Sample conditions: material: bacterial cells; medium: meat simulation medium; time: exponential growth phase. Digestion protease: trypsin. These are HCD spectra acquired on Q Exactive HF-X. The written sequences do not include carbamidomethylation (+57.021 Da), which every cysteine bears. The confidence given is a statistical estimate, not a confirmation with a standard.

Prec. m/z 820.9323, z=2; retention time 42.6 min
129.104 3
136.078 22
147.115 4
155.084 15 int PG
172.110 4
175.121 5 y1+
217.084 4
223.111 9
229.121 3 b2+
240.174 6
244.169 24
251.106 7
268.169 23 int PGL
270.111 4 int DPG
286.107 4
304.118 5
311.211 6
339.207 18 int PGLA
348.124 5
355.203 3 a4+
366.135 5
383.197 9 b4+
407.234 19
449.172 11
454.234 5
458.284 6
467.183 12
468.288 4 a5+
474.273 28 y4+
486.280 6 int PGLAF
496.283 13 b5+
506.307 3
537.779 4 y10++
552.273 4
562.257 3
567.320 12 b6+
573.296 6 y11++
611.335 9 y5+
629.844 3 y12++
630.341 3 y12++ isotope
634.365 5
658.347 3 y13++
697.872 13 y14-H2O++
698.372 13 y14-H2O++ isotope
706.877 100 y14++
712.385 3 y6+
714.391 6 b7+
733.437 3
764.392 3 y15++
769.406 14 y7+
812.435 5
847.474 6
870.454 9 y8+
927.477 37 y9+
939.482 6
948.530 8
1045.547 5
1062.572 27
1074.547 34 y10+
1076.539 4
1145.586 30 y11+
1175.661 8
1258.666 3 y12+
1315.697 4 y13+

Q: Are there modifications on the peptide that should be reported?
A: The answer is no.

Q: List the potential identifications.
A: LDPGLAFGTGTHPTTR, 99%
Probably co-isolated: YSDTINTNVQVYPK (2+, m/z 821.42): 147.115 is y1+ | 244.169 is y2+ | 251.106 is b2+ | 366.135 is b3+ | 407.234 is y3+ | 467.183 is b4+ | 506.307 is y4+ | 634.365 is y5+ | 733.437 is y6+ | 847.474 is y7+ | 948.530 is y8+ | 1062.572 is y9+ | 1175.661 is y10+